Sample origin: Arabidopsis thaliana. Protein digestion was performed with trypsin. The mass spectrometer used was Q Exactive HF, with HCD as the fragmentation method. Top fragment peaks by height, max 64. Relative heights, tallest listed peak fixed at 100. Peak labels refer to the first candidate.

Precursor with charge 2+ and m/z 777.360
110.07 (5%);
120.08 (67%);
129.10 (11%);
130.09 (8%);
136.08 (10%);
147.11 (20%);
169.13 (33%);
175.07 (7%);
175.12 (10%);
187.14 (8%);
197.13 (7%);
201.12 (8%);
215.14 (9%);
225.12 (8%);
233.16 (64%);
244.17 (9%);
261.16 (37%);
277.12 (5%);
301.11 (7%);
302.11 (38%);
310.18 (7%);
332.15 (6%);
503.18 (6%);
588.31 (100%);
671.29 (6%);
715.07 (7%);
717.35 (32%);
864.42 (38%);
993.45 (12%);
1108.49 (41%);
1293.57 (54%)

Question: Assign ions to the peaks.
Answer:
588.31	y5
120.08	imm F
233.16	a2
1293.57	y11
1108.49	y9
864.42	y7
261.16	b2
717.35	y6
993.45	y8
175.12	y1
301.11	internal-GQD
277.12	internal-EF

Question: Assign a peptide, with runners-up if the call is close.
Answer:
- FLGQDEFEPTTNR, 90%

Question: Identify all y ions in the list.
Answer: y1, y5, y6, y7, y8, y9 and y11.

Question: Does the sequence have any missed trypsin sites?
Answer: Zero.

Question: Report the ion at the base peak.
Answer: Assignment for m/z 588.31: y5, i.e. the last 5 residues (PTTNR), charge 1+.